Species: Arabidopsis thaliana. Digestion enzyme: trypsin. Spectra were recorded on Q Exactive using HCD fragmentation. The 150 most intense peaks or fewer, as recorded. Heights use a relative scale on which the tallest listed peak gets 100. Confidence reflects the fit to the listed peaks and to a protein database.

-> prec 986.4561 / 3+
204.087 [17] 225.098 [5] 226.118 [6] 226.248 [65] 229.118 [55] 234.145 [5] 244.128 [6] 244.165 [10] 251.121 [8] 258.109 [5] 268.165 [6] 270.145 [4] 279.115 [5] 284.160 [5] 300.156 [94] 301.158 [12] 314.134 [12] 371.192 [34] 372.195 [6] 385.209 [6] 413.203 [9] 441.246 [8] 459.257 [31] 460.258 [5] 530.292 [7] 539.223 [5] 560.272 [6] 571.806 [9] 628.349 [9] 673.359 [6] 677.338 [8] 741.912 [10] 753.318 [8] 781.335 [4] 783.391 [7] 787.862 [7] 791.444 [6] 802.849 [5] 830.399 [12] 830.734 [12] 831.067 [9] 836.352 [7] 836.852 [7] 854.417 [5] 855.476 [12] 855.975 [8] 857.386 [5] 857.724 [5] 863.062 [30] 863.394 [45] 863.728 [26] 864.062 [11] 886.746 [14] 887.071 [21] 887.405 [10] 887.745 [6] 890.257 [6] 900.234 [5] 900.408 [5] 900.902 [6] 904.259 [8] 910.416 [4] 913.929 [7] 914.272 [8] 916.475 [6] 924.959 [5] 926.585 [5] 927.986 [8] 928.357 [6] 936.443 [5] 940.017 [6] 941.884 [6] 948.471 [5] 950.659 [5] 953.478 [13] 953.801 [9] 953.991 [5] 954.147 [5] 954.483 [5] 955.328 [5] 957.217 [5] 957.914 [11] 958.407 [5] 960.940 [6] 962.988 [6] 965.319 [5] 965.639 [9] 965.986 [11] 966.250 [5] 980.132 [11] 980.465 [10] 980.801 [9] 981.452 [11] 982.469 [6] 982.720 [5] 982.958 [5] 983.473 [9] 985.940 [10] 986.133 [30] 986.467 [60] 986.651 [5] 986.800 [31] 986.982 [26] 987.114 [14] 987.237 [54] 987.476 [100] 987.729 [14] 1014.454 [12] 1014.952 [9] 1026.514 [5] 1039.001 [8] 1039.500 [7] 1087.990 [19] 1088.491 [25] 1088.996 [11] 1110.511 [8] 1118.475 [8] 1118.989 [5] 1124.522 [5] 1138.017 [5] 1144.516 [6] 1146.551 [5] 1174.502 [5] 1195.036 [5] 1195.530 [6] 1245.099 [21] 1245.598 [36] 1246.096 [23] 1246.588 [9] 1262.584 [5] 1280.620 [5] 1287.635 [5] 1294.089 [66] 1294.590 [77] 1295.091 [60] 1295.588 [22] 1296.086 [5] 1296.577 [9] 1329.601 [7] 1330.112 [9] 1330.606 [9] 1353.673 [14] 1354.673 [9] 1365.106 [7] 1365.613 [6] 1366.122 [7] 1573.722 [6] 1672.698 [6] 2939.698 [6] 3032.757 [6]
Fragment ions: [(459.257, "y5"), (530.292, "y6 +A"), (936.443, "y10"), (1110.511, "y12 +SS"), (836.352, "y17^2"), (957.914, "y19^2 +DK"), (1014.454, "y20^2 +I"), (1087.990, "y21^2 +F"), (1195.036, "y23^2 +DV"), (1294.089, "y25^2 +PT"), (1329.601, "y26^2 +A"), (910.416, "y27^3 +A"), (229.118, "b2 +DL"), (300.156, "b3 +A"), (371.192, "b4 +A"), (783.391, "b8"), (441.246, "y5-18"), (1573.722, "y17-98"), (1039.001, "y21-98^2"), (1245.099, "y25-98^2"), (1280.620, "y26-98^2"), (953.801, "precursor-98^3"), (226.118, "int. APG"), (244.128, "int. DK"), (270.145, "int. APT"), (314.134, "int. PTD"), (413.203, "int. PTDV"), (560.272, "int. PTDVF"), (673.359, "int. PTDVFI"), (301.158, "b3 13C"), (372.195, "b4 13C"), (460.258, "y5 13C"), (836.852, "y17^2 13C"), (958.407, "y19^2 13C"), (1014.952, "y20^2 13C"), (1039.500, "y21-98^2 13C"), (1088.491, "y21^2 13C"), (1088.996, "y21^2 13C2"), (1195.530, "y23^2 13C"), (1245.598, "y25-98^2 13C"), (1246.096, "y25-98^2 13C2"), (1246.588, "y25-98^2 13C3"), (1294.590, "y25^2 13C"), (1295.091, "y25^2 13C2"), (1295.588, "y25^2 13C3"), (1330.112, "y26^2 13C"), (1330.606, "y26^2 13C2")]
Proposed sequence: DLAAPTDVFIDKPPT(+79.97)GESSTM(+15.99)SAAPGTGK
Posterior probability: 60%
Not ruled out: DLAAPTDVFIDKPPTGES(+79.97)STM(+15.99)SAAPGTGK, 15%; DLAAPTDVFIDKPPTGESS(+79.97)TM(+15.99)SAAPGTGK, 10%
The fragments leave the site open.
Precursor neutral mass: 2956.346 Da